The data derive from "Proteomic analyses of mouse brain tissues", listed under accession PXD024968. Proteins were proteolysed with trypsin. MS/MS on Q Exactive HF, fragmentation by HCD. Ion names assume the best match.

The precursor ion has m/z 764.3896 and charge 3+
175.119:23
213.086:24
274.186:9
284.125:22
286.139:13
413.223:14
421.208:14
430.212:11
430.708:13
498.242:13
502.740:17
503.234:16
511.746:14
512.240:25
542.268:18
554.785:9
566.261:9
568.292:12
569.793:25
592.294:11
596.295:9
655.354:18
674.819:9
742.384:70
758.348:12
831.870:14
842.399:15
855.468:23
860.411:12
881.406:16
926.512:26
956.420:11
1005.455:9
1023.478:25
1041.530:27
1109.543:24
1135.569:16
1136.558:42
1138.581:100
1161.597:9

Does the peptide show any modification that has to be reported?
No.

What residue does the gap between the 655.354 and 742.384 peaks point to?
Subtraction gives 87.030, which matches the residue mass of serine (S) (87.032).

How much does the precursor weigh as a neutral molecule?
2290.147 Da, from (m/z − 1.00728) × 3.

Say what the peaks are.
ion	m/z
y1	175.119
y3	413.223
y4	542.268
y5	655.354
y6	742.384
y7	855.468
y8	926.512
y9	1041.530
y10	1138.581
y10++	569.793
b5-NH3	596.295
b7-NH3	860.411
b7-H2O++	430.212
b7-NH3++	430.708
b8-NH3	1023.478
b8-H2O++	511.746
b8-NH3++	512.240
b9-H2O	1135.569
b9-NH3	1136.558
b9-H2O++	568.292
b11-NH3++	674.819
internal-PD	213.086
internal-PDA	284.125

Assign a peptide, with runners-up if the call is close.
QPLHHYTYLPDALSLEHTR
Confidence in the match: secure

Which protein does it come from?
Nebulin (Neb, A0A571BF58), residues 1402 to 1420.

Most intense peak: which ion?
The peak at m/z 1138.581 is y10: the last 10 residues (PDALSLEHTR), charge 1+.

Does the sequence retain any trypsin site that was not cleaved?
It has none.

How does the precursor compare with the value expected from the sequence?
The calculated m/z is 764.3904, so the error is -1.1 ppm.